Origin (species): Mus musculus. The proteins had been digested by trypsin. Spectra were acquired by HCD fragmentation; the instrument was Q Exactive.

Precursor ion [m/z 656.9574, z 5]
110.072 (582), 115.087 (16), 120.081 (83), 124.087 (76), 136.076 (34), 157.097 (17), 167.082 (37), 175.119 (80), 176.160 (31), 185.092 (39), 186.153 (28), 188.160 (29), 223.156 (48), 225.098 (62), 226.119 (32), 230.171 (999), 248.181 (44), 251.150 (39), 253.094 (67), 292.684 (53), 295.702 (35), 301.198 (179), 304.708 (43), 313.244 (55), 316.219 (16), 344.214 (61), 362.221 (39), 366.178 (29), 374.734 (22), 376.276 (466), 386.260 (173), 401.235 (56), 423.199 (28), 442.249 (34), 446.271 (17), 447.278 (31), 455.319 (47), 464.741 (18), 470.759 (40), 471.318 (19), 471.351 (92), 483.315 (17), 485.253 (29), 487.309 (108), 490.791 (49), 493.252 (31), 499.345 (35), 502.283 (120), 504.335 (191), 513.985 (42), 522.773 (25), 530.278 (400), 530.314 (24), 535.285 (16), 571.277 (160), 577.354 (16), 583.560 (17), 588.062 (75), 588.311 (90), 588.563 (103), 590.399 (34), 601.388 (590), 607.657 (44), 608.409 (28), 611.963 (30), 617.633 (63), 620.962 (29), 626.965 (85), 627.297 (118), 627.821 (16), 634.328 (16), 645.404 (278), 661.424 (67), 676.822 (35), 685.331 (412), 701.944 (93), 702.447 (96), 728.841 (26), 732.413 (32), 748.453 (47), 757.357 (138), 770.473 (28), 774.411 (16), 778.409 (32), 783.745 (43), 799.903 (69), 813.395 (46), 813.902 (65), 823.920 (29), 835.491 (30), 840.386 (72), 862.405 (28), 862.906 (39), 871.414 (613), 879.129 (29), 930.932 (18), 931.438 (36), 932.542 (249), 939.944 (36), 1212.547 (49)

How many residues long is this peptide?
Number of residues: 24.

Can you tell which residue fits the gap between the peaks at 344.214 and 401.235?
The distance between the peaks is 57.021, which fits the residue mass of glycine (G), 57.021.

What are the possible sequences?
[TMT6plex]-NGEPGERGDLDSGLDHLK[TMT6plex]PSFPQK[TMT6plex] (99%)

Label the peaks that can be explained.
{"110.072": "Imm-H", "120.081": "Imm-F", "157.097": "int. PS-CO", "167.082": "int. PS-H2O", "185.092": "int. PS", "223.156": "int. HL-CO", "225.098": "int. DH-CO", "226.119": "int. PQ", "230.171": "whole tag", "251.150": "int. HL", "253.094": "int. DH", "292.684": "y3-NH3++", "301.198": "y3++", "316.219": "a1", "344.214": "b1", "366.178": "int. LDH", "374.734": "y4++", "376.276": "y1", "401.235": "b2", "423.199": "int. GLDH", "455.319": "int. K[TMT6plex]P", "471.351": "int. LK[TMT6plex]", "485.253": "b7++", "487.309": "y2-NH3", "502.283": "a3", "504.335": "y2", "513.985": "y9+++", "530.278": "b3", "571.277": "b9++", "601.388": "y3", "608.409": "int. HLK[TMT6plex]", "626.965": "b16+++", "627.297": "b16+++ isotope", "627.821": "b10++", "645.404": "y7++", "676.822": "b11-NH3++", "685.331": "b11++", "701.944": "y8++", "702.447": "y8++ isotope", "728.841": "b12++", "748.453": "y4", "757.357": "b13++", "770.473": "y9++", "783.745": "b18+++", "813.395": "b6", "813.902": "b14++", "835.491": "y5", "862.405": "b15-H2O++", "862.906": "b15-NH3++", "871.414": "b15++", "930.932": "b16-H2O++", "931.438": "b16-NH3++", "932.542": "y6", "939.944": "b16++"}

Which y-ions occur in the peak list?
y1, y2, y3, y4, y5, y6, y7, y8 and y9.